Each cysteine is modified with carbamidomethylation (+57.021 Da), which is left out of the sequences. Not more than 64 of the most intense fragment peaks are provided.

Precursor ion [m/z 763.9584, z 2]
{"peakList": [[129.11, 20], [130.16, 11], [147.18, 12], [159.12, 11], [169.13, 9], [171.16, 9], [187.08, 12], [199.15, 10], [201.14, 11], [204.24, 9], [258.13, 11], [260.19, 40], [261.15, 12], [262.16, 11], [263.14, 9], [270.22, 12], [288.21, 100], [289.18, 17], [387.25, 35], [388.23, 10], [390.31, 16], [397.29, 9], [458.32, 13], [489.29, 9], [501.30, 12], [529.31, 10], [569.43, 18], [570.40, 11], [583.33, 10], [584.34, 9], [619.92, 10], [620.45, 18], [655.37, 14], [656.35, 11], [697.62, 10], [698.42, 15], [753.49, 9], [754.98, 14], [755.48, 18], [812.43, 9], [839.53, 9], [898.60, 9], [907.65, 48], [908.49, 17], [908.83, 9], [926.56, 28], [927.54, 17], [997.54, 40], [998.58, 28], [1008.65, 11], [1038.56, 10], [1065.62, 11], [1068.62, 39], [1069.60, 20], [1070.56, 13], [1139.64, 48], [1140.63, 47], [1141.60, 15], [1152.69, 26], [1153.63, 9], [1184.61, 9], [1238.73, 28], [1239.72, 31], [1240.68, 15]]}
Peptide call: FGGLSGTPIKPIALR
Reliability: 99%
Theoretical neutral mass: 1525.8980 Da; Precursor mass error: +2.7 ppm; Matched intensity: 34%; Cleavages seen: 8 of 14; Source protein: Dihydroorotate dehydrogenase (pyrD, A9A3M4); Taxon: Nitrosopumilus maritimus; Precursor neutral mass: 1525.902 Da; Stretches of unproven order: F1-G3, P8-I9, P11-A13, L14-R15
Ion assignments:
b2-H2O 187.08
b3 262.16
y2-H2O 270.22
y2 288.21
b6-H2O 501.30
y5 569.43
b7 or b13²⁺ 620.45
y6 697.62
precursor-H2O²⁺ 754.98
b9-H2O 812.43
y8 907.65
y8 13C 908.49
y9 1008.65
b11-NH3 1038.56
y10 1065.62
y11 1152.69
y11 13C 1153.63
b13 1239.72
b13 13C 1240.68

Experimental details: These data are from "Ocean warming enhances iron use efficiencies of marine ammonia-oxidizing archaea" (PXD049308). Taxonomy: Nitrosopumilus maritimus SCM1. Experimental condition: strain: SCM1; material: whole cells; medium: trace metal clean medium with 1 mM ammonia. Enzyme: trypsin. Mass spectrometer used: Orbitrap Fusion. Fragment masses are of low resolution, good to about 0.5 m/z.